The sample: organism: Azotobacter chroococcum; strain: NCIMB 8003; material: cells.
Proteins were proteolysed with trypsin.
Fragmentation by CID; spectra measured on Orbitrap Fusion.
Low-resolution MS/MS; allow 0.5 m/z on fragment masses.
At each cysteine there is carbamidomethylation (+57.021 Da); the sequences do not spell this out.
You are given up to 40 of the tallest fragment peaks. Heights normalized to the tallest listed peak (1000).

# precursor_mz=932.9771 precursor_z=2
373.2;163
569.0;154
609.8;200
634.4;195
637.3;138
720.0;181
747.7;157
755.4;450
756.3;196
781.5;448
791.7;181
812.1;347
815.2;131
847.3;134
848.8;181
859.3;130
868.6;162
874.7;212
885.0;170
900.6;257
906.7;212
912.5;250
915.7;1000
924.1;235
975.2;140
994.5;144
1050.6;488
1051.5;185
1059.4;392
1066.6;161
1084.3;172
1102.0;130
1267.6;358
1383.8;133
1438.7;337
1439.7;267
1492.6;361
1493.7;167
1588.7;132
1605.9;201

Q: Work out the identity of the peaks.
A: 373.2 -> y3, 634.4 -> y12++, 637.3 -> b7-H2O, 720.0 -> y14++, 755.4 -> y15++, 781.5 -> y7, 812.1 -> y16++, 868.6 -> y17++, 924.1 -> prec-H2O++, 1050.6 -> y10, 1051.5 -> y10 M+1, 1267.6 -> y12, 1438.7 -> y14, 1439.7 -> y14 M+1, 1492.6 -> b15, 1493.7 -> b15 M+1, 1588.7 -> b16-NH3, 1605.9 -> b16 or y16-NH3

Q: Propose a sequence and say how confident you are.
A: EIIAGNGCGPDGDHVLLK - very strong, 99%

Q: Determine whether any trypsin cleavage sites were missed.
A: Missed sites: 0.

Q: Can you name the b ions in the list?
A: b15.

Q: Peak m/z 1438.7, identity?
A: The peak at m/z 1438.7 comes from y14, that is, the last 14 residues (GNGCGPDGDHVLLK), charge 1+.

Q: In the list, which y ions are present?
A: y3, y7, y10, y12, y14, y15, y16 and y17.